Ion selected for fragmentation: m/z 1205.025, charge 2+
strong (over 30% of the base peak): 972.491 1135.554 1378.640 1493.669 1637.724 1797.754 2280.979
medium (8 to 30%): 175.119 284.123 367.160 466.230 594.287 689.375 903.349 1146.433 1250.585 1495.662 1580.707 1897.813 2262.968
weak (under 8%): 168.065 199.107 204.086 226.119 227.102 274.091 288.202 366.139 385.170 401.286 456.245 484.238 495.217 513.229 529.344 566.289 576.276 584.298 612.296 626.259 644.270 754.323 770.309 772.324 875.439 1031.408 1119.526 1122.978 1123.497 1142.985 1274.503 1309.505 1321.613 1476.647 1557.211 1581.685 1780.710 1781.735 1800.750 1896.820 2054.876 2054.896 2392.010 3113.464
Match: GAPEGTVC(+57.02)GSDGADYPGEC(+57.02)QLLR
Probability: 99%
Theoretical neutral mass: 2408.0373 Da | Share of listed intensity explained: 82% | Protein match: Agrin (AGRN, O00468) | Protein positions: 278-300
Peak assignments: 175.119 is y_1, 199.107 is PE-CO internal, 226.119 is b_3, 227.102 is PE internal, 284.123 is PEG internal, 288.202 is y_2, 385.170 is PEGT internal, 401.286 is y_3, 484.238 is PEGTV internal, 495.217 is b_6-H2O, 513.229 is b_6, 529.344 is y_4, 594.287 is b_7-H2O, 612.296 is b_7, 644.270 is PEGTVC(+57.02) internal, 689.375 is y_5, 754.323 is b_8-H2O, 772.324 is b_8, 875.439 is y_7, 972.491 is y_8, 1031.408 is b_11, 1135.554 is y_9, 1250.585 is y_10, 1274.503 is b_14, 1321.613 is y_11, 1378.640 is y_12, 1476.647 is y_13-NH3, 1493.669 is y_13, 1580.707 is y_14, 1637.724 is y_15, 1780.710 is y_16-NH3, 1797.754 is y_16, 1896.820 is y_17, 2054.896 is y_19, 2262.968 is y_21-H2O, 2280.979 is y_21

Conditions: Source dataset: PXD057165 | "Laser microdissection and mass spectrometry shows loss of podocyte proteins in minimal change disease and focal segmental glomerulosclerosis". Species: Homo sapiens. Conditions of this sample: material: kidney glomeruli (laser-microdissected, FFPE biopsy); clinical group: membranous nephropathy. Proteins were cut into peptides with trypsin. Acquisition instrument: Q Exactive.